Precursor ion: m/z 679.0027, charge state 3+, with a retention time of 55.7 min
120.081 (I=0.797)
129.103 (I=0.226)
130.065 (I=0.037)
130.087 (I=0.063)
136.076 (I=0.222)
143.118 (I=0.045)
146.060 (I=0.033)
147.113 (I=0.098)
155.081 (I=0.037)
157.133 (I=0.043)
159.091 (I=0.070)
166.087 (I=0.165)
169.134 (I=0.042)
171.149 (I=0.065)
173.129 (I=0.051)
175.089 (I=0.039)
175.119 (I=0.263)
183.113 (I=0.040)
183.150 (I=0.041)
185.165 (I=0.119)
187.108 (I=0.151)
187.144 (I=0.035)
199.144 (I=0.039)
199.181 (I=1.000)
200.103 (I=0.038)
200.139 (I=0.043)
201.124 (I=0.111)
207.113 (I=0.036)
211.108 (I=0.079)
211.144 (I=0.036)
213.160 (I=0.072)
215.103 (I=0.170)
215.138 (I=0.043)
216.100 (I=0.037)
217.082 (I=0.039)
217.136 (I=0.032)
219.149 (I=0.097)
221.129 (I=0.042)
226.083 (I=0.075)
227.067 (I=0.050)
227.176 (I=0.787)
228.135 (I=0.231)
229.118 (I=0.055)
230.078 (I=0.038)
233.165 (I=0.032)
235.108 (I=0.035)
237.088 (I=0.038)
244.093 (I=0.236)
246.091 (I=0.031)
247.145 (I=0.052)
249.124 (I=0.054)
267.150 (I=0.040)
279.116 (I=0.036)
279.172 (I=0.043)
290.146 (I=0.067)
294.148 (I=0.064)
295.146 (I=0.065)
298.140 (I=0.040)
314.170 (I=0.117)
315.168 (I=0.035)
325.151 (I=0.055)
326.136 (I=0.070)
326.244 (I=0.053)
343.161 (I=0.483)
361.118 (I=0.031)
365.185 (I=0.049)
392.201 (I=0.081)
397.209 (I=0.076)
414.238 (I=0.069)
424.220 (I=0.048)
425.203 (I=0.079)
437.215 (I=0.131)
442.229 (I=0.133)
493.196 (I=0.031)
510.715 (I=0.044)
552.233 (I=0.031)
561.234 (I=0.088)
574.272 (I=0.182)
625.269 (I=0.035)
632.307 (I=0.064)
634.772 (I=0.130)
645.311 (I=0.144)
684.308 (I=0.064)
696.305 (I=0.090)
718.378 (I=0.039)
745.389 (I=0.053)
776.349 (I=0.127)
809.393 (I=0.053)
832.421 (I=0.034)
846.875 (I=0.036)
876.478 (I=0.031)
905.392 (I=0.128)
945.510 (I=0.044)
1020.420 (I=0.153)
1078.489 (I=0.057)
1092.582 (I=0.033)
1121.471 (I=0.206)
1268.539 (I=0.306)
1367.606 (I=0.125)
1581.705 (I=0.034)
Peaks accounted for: y1 +R (175.119), y2 +D (290.146), y3 +F (437.215), y4 +H (574.272), y5 +A (645.311), y6 +M (776.349), y7 +E (905.392), y8 +D (1020.420), y8++ (510.715), y9 +T (1121.471), y9++ (561.234), y10 +F (1268.539), y10++ (634.772), y11 +V (1367.606), y11++ (684.308), y13 +DV (1581.705), b2 +LL (227.176), b3 +V (326.244), y9-H2O++ (552.233), y14-NH3++ (846.875), a2 (199.181), internal VV-CO (171.149), internal LV-CO (185.165), internal DV-CO (187.108), internal VV (199.144), internal VQ-CO (200.139), internal LV (213.160), internal DV (215.103), internal QD-CO (216.100), internal TD (217.082), internal VF-CO (219.149), internal FT-CO (221.129), internal VQ (228.135), internal QD (244.093), internal VF (247.145), internal FT (249.124), internal DVV (314.170), internal VQD (343.161), internal VQDV (442.229), internal FTDE (493.196), imm. F (120.081)
First choice: LLVQDVVFTDEMAHFDR
Posterior probability: 99%
Monoisotopic mass: 2033.9881 Da | Mass error: -0.9 ppm | Cleavages seen: 14 of 16 | Neutral mass: 2033.986 Da | Termini: one end was not made by the enzyme | Order taken from the database: D5-V6

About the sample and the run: Organism: Mus musculus. The sample: material: kidney mitochondrial membranes; genotype: wild type; health: healthy; time: age 4-5 weeks. Proteins were digested with trypsin. Run on Q Exactive HF, fragmented with HCD.